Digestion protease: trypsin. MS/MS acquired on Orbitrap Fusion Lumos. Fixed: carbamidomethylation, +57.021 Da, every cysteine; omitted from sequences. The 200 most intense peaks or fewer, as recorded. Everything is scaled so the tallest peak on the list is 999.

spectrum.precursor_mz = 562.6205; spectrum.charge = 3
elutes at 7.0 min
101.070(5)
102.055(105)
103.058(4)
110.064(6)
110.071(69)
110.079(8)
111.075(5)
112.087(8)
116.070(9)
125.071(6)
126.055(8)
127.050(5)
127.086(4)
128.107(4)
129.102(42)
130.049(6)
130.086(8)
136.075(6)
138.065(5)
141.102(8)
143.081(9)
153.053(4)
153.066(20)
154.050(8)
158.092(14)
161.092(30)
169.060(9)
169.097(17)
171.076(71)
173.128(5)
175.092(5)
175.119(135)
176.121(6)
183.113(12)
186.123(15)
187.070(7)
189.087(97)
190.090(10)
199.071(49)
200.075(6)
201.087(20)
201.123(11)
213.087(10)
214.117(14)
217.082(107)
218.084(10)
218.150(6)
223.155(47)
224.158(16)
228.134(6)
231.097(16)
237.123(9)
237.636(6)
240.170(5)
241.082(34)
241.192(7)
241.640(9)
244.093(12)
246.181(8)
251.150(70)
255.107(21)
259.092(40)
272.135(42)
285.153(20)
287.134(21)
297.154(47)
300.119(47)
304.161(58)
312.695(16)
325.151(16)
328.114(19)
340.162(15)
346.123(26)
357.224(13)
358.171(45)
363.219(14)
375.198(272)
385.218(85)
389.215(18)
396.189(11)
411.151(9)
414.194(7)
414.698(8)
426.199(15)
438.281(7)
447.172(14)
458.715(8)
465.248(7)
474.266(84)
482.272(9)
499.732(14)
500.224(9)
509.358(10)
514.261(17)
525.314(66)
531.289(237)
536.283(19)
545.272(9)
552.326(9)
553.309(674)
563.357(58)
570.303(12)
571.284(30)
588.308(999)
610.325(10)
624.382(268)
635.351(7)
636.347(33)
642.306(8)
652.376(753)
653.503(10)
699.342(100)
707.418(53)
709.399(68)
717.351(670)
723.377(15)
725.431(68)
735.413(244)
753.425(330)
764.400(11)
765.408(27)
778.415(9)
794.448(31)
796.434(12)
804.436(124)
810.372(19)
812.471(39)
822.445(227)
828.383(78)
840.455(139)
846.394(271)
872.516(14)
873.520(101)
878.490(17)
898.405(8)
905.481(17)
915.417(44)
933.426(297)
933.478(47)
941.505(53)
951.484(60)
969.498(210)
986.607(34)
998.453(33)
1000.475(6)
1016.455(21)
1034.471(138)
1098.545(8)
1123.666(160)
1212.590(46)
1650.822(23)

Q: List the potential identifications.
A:
1. DRLPAVTSEEGGVAER (very high)

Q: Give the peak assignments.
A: immonium E at 102.055 | immonium E isotope at 103.058 | immonium R-NH3 at 112.087 | internal PA-CO at 141.102 | y1-NH3+ at 158.092 | internal TS-CO at 161.092 | internal EG-H2O at 169.060 | internal PA at 169.097 | internal TS-H2O at 171.076 | internal VT-CO at 173.128 | y1+ at 175.119 | y1+ isotope at 176.121 | internal VT-H2O at 183.113 | internal EG at 187.070 | internal TS at 189.087 | internal TS isotope at 190.090 | internal SE-H2O at 199.071 | internal SE-H2O isotope at 200.075 | internal AE at 201.087 | internal VT at 201.123 | internal GGV at 214.117 | internal SE at 217.082 | internal SE isotope at 218.084 | internal GVA at 228.134 | internal EE-CO at 231.097 | y4++ at 237.636 | internal EE-H2O at 241.082 | b4++ at 241.640 | internal EGG at 244.093 | b2-NH3+ at 255.107 | internal EE at 259.092 | b2+ at 272.135 | internal GGVA at 285.153 | y2-NH3+ at 287.134 | y2+ at 304.161 | internal SEE-H2O at 328.114 | internal SEE at 346.123 | a3+ at 357.224 | y3-NH3+ at 358.171 | y3+ at 375.198 | b3+ at 385.218 | y8-H2O++ at 414.698 | internal RLPA at 438.281 | internal TSEE at 447.172 | b4-NH3+ at 465.248 | y4+ at 474.266 | b4+ at 482.272 | y5-NH3+ at 514.261 | a5+ at 525.314 | y5+ at 531.289 | b5-NH3+ at 536.283 | b5+ at 553.309 | y6-H2O+ at 570.303 | y6-NH3+ at 571.284 | y6+ at 588.308 | a6+ at 624.382 | b6-NH3+ at 635.351 | b6+ at 652.376 | y7-H2O+ at 699.342 | y7+ at 717.351 | a7+ at 725.431 | b7-H2O+ at 735.413 | b7+ at 753.425 | b8-H2O+ at 822.445 | y8-H2O+ at 828.383 | b8+ at 840.455 | y8+ at 846.394 | y9-H2O+ at 915.417 | y9+ at 933.426 | a9+ at 941.505 | b9-H2O+ at 951.484 | b9+ at 969.498 | y10-H2O+ at 1016.455 | y10+ at 1034.471 | b10+ at 1098.545 | b12+ at 1212.590

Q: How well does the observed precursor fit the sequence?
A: By calculation the m/z is 562.6200, which means an error of +1.0 ppm.

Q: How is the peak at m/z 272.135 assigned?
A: The peak at m/z 272.135 is the ion b2+, which here means the first 2 residues (DR), charge 1+.